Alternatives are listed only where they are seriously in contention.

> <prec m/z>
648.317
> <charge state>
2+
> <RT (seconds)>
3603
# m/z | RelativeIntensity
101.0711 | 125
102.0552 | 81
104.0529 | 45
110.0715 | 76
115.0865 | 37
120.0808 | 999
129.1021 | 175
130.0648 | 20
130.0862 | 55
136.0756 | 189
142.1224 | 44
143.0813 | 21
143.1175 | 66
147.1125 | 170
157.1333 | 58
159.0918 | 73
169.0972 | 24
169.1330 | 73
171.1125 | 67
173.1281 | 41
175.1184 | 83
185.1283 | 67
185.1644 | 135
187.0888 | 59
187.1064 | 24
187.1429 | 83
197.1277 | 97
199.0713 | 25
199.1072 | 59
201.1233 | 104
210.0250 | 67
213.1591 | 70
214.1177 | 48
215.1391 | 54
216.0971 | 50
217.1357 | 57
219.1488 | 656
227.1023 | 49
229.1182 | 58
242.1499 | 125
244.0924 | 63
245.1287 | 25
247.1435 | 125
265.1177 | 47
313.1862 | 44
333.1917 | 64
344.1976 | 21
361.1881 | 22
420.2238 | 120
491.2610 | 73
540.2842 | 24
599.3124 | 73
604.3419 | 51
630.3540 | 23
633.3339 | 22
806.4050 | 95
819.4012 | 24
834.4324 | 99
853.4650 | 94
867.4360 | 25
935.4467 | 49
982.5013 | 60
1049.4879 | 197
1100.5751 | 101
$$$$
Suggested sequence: FVNESDLASWK
Probability correct: 0.99
Could also be: none
Chemical formula: C59H86N14O19; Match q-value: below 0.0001; Residues the ladder does not order: F1-V2, S5-D6
Ions assigned: 102.06 immonium E, 120.08 immonium F, 129.10 y1-H2O, 130.09 y1-NH3, 147.11 y1, 157.13 LA-CO internal, 159.09 immonium W, 185.13 LA internal, 201.12 DL-CO internal, 214.12 VN internal, 216.10 NE-CO internal, 219.15 a2, 229.12 DL internal, 244.09 NE internal, 247.14 b2, 333.19 y2, 361.19 b3, 420.22 y3, 491.26 y4, 604.34 y5, 806.41 y7, 935.45 y8, 1049.49 y9

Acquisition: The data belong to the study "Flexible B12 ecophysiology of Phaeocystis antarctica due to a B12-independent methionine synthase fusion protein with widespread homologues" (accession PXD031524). Taxon: Phaeocystis antarctica. Proteins were cut into peptides with trypsin. Run on Q Exactive.